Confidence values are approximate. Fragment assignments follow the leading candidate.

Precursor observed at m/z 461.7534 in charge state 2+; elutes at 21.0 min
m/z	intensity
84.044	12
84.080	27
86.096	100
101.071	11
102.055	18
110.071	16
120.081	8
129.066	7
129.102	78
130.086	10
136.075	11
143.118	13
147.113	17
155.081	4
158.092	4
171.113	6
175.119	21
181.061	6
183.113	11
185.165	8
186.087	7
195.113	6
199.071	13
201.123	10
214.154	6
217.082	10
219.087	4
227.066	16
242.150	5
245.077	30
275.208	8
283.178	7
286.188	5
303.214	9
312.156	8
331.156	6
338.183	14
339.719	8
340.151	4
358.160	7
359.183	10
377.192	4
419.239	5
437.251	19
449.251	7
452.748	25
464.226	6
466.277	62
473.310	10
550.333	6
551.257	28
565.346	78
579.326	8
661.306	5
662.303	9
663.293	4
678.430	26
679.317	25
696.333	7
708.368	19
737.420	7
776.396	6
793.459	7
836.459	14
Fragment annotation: 84.044 = imm. E-18; 84.080 = imm. K-17; 86.096 = imm. L/I; 102.055 = a(1); 129.102 = y(1)-18; 130.086 = y(1)-17; 136.075 = imm. Y; 147.113 = y(1); 217.082 = a(2); 227.066 = b(2)-18; 245.077 = b(2); 283.178 = y(4)^2+; 286.188 = y(2)-17; 303.214 = y(2); 339.719 = y(5)^2+; 340.151 = b(3)-18; 358.160 = b(3); 419.239 = internal VYR; 449.251 = y(3)-17; 452.748 = precursor-18^2+; 466.277 = y(3); 565.346 = y(4); 678.430 = y(5); 776.396 = b(6); 793.459 = y(6)
Suggested sequence: EDIVYRK [0.99]
Mods: none | Formula: C41H67N11O13 | Monoisotopic mass: 921.4920 Da | Intensity explained: 60% | Bond coverage: 6 of 6 | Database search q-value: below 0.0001 | Protein match: Thiamine-monophosphate kinase (thiL, A0A2M8MAN1) | Taxon: Prevotella intermedia | Observed mass: 921.492 Da | Stretches of unproven order: none

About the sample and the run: Organism(s): Prevotella intermedia ATCC 25611 = DSM 20706. The sample: strain: ATCC 25611; medium: brain-heart infusion and tryptic soy broth with hemin, vitamin K and cysteine; time: 24 h growth. Peptides were generated by digestion with trypsin. MS instrument: Orbitrap Fusion Lumos.